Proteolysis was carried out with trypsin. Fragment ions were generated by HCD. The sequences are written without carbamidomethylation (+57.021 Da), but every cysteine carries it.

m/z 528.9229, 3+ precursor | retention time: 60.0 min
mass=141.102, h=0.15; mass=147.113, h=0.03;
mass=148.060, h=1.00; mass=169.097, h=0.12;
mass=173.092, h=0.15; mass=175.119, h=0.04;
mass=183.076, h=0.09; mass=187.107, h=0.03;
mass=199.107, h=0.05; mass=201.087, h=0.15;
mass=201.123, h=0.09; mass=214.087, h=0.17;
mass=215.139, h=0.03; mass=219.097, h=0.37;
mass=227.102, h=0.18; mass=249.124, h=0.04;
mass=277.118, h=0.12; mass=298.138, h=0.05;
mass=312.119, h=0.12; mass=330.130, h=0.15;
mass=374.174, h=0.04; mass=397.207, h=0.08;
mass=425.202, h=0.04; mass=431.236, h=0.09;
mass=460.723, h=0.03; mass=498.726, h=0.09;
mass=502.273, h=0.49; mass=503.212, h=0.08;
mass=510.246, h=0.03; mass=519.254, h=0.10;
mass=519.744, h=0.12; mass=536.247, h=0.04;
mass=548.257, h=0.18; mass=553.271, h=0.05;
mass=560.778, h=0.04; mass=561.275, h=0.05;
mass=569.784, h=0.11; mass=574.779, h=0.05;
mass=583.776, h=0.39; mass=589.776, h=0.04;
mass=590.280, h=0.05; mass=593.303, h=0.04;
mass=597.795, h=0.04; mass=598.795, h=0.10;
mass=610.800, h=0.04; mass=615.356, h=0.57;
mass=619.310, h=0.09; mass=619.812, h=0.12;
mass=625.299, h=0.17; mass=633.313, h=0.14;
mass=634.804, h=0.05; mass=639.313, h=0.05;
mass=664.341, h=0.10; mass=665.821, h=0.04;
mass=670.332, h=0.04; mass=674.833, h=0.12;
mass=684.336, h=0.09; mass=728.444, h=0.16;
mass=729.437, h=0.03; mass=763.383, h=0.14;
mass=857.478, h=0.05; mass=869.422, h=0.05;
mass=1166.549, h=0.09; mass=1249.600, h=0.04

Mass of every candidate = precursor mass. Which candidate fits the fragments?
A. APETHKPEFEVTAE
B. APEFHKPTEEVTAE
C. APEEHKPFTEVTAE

Choice A (APETHKPEFEVTAE).

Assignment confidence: 0.99
Matched peaks: 148.060 -> y1, 219.097 -> y2, 548.257 -> y5, 169.097 -> b2, 298.138 -> b3, 536.247 -> b5, 664.341 -> b6, 519.254 -> b9++, 1166.549 -> b10, 583.776 -> b10++, 633.313 -> b11++, 201.087 -> y2-H2O, 510.246 -> b9-H2O++, 574.779 -> b10-H2O++, 674.833 -> b12-H2O++, 141.102 -> a2, 173.092 -> internal TA, 199.107 -> internal PE-CO, 201.123 -> internal VT, 227.102 -> internal PE, 249.124 -> internal EF-CO, 277.118 -> internal EF, 374.174 -> internal PEF, 503.212 -> internal PEFE, 593.303 -> internal PETHK
Probable second peptide in the scan: EAEIIAQAGR [z=2] - 175.119 -> y1, 330.130 -> b3, 431.236 -> y4, 502.273 -> y5, 615.356 -> y6, 728.444 -> y7, 857.478 -> y8